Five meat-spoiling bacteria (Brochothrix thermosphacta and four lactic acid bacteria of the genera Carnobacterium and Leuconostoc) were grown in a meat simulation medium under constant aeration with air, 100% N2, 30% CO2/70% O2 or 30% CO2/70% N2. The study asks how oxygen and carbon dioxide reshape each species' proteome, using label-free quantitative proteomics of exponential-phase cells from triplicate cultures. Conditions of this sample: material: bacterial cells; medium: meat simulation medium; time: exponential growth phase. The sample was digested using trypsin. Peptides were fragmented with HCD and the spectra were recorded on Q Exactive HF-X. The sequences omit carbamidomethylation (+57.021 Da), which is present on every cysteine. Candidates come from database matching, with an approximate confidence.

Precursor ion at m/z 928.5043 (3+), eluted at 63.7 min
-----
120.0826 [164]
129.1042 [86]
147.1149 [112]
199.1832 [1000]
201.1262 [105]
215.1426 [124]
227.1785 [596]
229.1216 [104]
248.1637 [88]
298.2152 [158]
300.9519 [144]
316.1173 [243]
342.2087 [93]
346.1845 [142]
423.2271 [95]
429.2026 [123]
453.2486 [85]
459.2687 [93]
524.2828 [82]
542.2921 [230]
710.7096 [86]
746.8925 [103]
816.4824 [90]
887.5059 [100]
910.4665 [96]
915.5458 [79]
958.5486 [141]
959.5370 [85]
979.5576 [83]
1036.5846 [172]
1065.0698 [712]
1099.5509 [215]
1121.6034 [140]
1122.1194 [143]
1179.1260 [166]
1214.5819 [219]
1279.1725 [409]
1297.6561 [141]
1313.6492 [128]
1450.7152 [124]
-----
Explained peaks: 120.08 = immonium F, 129.10 = y1-H2O, 147.11 = y1, 199.18 = a2, 201.13 = int LS, 227.18 = b2, 229.12 = int DL, 298.22 = b3, 316.12 = int AED, 423.23 = y3, 429.20 = int IAED, 453.25 = int PNLQ, 524.28 = b5-H2O, 542.29 = b5, 979.56 = b9, 1065.07 = y19^2, 1099.55 = y10, 1121.60 = y20^2, 1179.13 = y21^2, 1214.58 = y11, 1279.17 = y23^2, 1313.65 = y12, 1450.72 = y13
Putative peptide: LIAEDLPNLQLLHVN[Deamidated]GGALSQYFEK
ID confidence: high, 99%
Runners-up: -
Elemental formula: C127H199N31O39
Calculated mass: 2782.4541 Da
Precursor error: +13.3 ppm
Share of listed intensity explained: 74%
Backbone bonds with an ion: 12 of 24
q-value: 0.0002
Protein: tRNA (guanine-N(7)-)-methyltransferase (trmB, A0AAW9JZK3)
Order not shown by the fragments: P7-L9, Q10-L12, G16-Y22, F23-E24